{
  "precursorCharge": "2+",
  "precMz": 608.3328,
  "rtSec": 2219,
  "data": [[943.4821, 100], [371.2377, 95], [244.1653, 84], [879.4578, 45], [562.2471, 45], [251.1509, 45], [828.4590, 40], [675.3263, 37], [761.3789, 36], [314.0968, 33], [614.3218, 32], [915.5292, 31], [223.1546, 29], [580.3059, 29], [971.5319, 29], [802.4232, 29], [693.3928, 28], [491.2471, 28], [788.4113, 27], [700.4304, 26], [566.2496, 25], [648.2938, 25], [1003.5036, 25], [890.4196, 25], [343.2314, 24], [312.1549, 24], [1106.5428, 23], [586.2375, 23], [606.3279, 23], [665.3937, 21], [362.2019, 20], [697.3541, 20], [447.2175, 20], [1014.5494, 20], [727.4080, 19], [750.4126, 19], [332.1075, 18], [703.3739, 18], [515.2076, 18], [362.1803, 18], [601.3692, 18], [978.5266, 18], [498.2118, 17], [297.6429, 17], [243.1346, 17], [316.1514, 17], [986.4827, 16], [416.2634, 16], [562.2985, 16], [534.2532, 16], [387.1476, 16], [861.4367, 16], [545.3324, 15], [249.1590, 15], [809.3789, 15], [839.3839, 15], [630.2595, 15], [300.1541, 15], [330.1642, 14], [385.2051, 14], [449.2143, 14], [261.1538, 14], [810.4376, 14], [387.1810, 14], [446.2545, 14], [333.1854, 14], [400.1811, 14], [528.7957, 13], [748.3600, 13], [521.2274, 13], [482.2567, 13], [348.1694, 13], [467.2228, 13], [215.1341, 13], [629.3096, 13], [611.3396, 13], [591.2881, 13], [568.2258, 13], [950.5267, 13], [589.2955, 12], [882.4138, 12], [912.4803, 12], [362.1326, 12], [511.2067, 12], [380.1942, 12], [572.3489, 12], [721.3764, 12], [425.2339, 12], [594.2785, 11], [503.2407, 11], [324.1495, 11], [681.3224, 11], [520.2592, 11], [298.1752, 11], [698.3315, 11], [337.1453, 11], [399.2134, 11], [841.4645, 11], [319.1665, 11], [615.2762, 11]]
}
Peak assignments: 362.2019 = y_3; 534.2532 = y_5; 648.2938 = y_6; 761.3789 = y_7; 890.4196 = y_8; 986.4827 = y_9-17; 1003.5036 = y_9
Possible identities:
  IVLELNGDNTK [90%]
Modifications: none
Elemental formula: C52H90N14O19
Theoretical neutral mass: 1214.6507 Da

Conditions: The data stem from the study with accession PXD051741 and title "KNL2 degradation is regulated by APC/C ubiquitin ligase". The sample was prepared from Arabidopsis thaliana. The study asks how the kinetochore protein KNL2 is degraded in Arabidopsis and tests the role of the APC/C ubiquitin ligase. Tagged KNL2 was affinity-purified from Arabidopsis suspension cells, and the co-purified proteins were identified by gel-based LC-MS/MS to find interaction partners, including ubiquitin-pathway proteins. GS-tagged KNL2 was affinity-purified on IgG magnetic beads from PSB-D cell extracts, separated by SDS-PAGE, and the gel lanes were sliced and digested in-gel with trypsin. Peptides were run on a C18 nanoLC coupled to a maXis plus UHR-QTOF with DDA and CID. The sample: extract: IgG bead affinity purification, in-gel tryptic digest. Peptides were generated by digestion with trypsin. Measurements were performed with maXis as the instrument.